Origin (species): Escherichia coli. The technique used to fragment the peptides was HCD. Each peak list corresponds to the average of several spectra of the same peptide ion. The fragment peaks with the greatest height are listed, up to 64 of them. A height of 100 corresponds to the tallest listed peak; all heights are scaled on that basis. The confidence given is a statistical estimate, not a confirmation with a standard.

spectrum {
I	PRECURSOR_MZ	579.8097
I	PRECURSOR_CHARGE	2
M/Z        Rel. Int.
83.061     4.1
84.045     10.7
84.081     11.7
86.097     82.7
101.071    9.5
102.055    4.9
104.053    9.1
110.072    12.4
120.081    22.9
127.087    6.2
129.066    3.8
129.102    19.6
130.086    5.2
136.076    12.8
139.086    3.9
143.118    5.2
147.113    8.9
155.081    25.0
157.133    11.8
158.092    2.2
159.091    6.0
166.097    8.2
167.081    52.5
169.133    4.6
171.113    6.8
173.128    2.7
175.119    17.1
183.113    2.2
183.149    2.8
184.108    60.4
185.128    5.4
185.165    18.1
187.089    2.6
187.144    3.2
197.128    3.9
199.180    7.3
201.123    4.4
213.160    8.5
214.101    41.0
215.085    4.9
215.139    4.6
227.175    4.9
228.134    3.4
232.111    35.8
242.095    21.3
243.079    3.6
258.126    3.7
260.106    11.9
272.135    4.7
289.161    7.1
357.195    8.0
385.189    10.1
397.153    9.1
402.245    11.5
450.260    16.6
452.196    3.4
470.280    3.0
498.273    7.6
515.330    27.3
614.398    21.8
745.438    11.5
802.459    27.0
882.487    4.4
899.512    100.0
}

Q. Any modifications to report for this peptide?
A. Nope.

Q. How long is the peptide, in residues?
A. Peptide length = 10 residues.

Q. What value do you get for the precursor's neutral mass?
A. 1157.605 Da, found by subtracting 1.00728 from the m/z and multiplying the difference by 2.

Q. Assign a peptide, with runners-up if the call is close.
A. QMPGMVLINR, 0.99

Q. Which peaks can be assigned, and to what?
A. 175.119 (y1) | 289.161 (y2) | 402.245 (y3) | 515.330 (y4) | 614.398 (y5) | 745.438 (y6) | 802.459 (y7) | 899.512 (y8) | 450.260 (y8++) | 260.106 (b2) | 158.092 (y1-NH3) | 272.135 (y2-NH3) | 882.487 (y8-NH3) | 242.095 (b2-H2O) | 243.079 (b2-NH3) | 397.153 (b4-NH3) | 101.071 (a1) | 232.111 (a2) | 127.087 (int PG-CO) | 155.081 (int PG) | 185.165 (int VL-CO) | 199.180 (int LI-CO) | 213.160 (int VL) | 227.175 (int LI) | 228.134 (int IN) | 385.189 (int PGMV) | 498.273 (int PGMVL) | 84.045 (Q-NH3 immonium) | 86.097 (L/I immonium) | 104.053 (M immonium)

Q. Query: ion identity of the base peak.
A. m/z 899.512 represents y8, namely the last 8 residues (PGMVLINR), charge 1+.

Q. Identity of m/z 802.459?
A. That peak, m/z 802.459, is y7: the last 7 residues (GMVLINR), charge 1+.